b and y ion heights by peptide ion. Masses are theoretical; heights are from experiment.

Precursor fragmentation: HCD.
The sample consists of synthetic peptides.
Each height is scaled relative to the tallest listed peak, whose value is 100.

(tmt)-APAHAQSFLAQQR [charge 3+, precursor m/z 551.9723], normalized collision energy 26
<peaks>
- m/z=175.119, rel=16.7, label=y1
- m/z=303.682, rel=100.0, label=b4++
- m/z=339.200, rel=66.7, label=b5++
- m/z=403.230, rel=83.3, label=b6++
- m/z=446.746, rel=33.3, label=b7++
- m/z=469.297, rel=50.0, label=b3
- m/z=502.273, rel=33.3, label=y4
- m/z=520.280, rel=16.7, label=b8++
- m/z=576.822, rel=16.7, label=b9++
- m/z=606.356, rel=33.3, label=b4
- m/z=615.357, rel=33.3, label=y5
- m/z=762.426, rel=33.3, label=y6
- m/z=849.458, rel=66.7, label=y7
- m/z=977.516, rel=50.0, label=y8
- m/z=1048.553, rel=33.3, label=y9
</peaks>

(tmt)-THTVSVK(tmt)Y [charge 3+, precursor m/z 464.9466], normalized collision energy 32
<peaks>
- m/z=182.081, rel=5.0, label=y1
- m/z=234.642, rel=20.0, label=b2++
- m/z=285.166, rel=42.0, label=b3++
- m/z=331.218, rel=6.0, label=b1
- m/z=334.700, rel=5.0, label=b4++
- m/z=378.216, rel=12.0, label=b5++
- m/z=468.277, rel=37.0, label=b2
- m/z=539.339, rel=57.0, label=y2
- m/z=569.324, rel=20.0, label=b3
- m/z=638.407, rel=21.0, label=y3
- m/z=668.393, rel=4.0, label=b4
- m/z=725.440, rel=100.0, label=y4
- m/z=755.425, rel=3.0, label=b5
- m/z=824.508, rel=13.0, label=y5
- m/z=925.556, rel=2.0, label=y6
</peaks>

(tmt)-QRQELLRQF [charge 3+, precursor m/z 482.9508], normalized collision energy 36
<peaks>
- m/z=120.081, rel=52.0, label=imm(F)
- m/z=166.086, rel=30.0, label=y1
- m/z=257.669, rel=34.0, label=b2++
- m/z=294.145, rel=5.0, label=y2
- m/z=321.698, rel=10.0, label=b3++
- m/z=358.229, rel=33.0, label=b1
- m/z=386.219, rel=100.0, label=b4++
- m/z=442.761, rel=78.0, label=b5++
- m/z=450.246, rel=26.0, label=y3
- m/z=499.303, rel=60.0, label=b6++
- m/z=514.330, rel=32.0, label=b2
- m/z=563.330, rel=73.0, label=y4
- m/z=577.354, rel=38.0, label=b7++
- m/z=641.383, rel=5.0, label=b8++
- m/z=642.388, rel=6.0, label=b3
- m/z=676.414, rel=67.0, label=y5
- m/z=771.431, rel=9.0, label=b4
- m/z=805.457, rel=39.0, label=y6
- m/z=884.515, rel=10.0, label=b5
- m/z=933.515, rel=36.0, label=y7
- m/z=997.599, rel=9.0, label=b6
</peaks>

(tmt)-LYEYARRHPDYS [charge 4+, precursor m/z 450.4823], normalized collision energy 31
<peaks>
- m/z=106.050, rel=7.0, label=y1
- m/z=269.113, rel=1.0, label=y2
- m/z=343.254, rel=9.0, label=b1
- m/z=440.245, rel=2.0, label=b8+++
- m/z=501.249, rel=1.0, label=y8++
- m/z=506.318, rel=6.0, label=b2
- m/z=510.939, rel=100.0, label=b10+++
- m/z=565.293, rel=9.0, label=b11+++
- m/z=582.781, rel=6.0, label=y9++
- m/z=591.335, rel=2.0, label=b7++
- m/z=635.360, rel=3.0, label=b3
- m/z=647.302, rel=3.0, label=y10++
</peaks>